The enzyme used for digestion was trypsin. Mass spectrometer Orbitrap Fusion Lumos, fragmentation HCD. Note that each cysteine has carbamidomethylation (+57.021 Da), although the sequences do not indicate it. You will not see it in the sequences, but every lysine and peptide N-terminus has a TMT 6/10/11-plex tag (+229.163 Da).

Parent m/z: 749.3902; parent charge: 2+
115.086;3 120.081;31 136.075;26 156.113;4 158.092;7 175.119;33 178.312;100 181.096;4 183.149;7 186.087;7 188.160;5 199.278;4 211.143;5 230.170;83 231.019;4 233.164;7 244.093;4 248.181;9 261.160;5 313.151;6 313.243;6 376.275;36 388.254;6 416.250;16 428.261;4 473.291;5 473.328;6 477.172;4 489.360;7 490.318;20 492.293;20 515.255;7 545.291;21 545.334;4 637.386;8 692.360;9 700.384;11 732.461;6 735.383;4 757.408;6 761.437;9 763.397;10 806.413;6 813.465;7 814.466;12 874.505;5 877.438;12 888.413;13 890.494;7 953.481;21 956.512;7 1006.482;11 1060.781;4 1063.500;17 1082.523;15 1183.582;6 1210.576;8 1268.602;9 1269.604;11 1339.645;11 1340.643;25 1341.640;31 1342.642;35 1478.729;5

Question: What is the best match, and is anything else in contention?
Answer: WEFANEGFLR
Confidence in the match: 99%
Next best: n/a

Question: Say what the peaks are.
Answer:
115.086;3[?] 120.081;31[immonium F] 136.075;26[?] 156.113;4[?] 158.092;7[y1-17] 175.119;33[y1] 178.312;100[?] 181.096;4[?] 183.149;7[?] 186.087;7[?] 188.160;5[?] 199.278;4[?] 211.143;5[?] 230.170;83[tag ion] 231.019;4[?] 233.164;7[?] 244.093;4[?] 248.181;9[?] 261.160;5[?] 313.151;6[?] 313.243;6[?] 376.275;36[?] 388.254;6[a1] 416.250;16[b1] 428.261;4[?] 473.291;5[?] 473.328;6[?] 477.172;4[?] 489.360;7[?] 490.318;20[?] 492.293;20[y4] 515.255;7[?] 545.291;21[b2] 545.334;4[?] 637.386;8[?] 692.360;9[b3] 700.384;11[?] 732.461;6[?] 735.383;4[y6] 757.408;6[?] 761.437;9[?] 763.397;10[b4] 806.413;6[y7] 813.465;7[?] 814.466;12[?] 874.505;5[?] 877.438;12[b5] 888.413;13[?] 890.494;7[?] 953.481;21[y8] 956.512;7[?] 1006.482;11[b6] 1060.781;4[?] 1063.500;17[b7] 1082.523;15[y9] 1183.582;6[?] 1210.576;8[b8] 1268.602;9[?] 1269.604;11[?] 1339.645;11[?] 1340.643;25[?] 1341.640;31[?] 1342.642;35[?] 1478.729;5[?]

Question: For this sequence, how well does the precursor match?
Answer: We calculate m/z 749.3880, so the error is +2.9 ppm.

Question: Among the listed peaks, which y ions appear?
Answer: y1, y4, y6, y7, y8 and y9.